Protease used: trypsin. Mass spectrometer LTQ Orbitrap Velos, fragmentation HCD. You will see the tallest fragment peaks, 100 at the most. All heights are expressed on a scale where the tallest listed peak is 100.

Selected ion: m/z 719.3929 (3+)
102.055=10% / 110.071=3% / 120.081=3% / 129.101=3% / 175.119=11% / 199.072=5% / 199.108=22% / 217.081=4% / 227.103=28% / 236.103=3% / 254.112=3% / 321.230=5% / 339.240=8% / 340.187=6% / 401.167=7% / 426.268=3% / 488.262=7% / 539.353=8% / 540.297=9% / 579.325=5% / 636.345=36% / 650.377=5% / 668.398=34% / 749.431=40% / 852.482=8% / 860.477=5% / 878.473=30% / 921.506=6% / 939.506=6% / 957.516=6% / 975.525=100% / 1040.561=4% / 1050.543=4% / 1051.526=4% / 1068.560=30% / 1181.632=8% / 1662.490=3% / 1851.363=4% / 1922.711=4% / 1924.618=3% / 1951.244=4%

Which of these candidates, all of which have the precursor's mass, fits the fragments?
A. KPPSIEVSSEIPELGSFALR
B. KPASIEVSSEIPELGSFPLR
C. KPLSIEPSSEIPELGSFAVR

Answer: C

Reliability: high
Peak identities:
102.06	immonium E
120.08	immonium F
175.12	y1
199.07	int(SE-H2O)
199.11	int(EP-CO)
217.08	int(SE)
227.10	int(EP)
321.23	b3-H2O
339.24	b3
340.19	int(IEP)
401.17	int(EPSS)
426.27	b4
488.26	y9^2
539.35	b5
579.33	y5
636.35	y6
668.40	b6
749.43	y7
852.48	b8
878.47	y8
921.51	b9-H2O
939.51	b9
957.52	y9-H2O
975.53	y9
1040.56	a10
1050.54	b10-H2O
1051.53	b10-NH3
1068.56	b10
1181.63	b11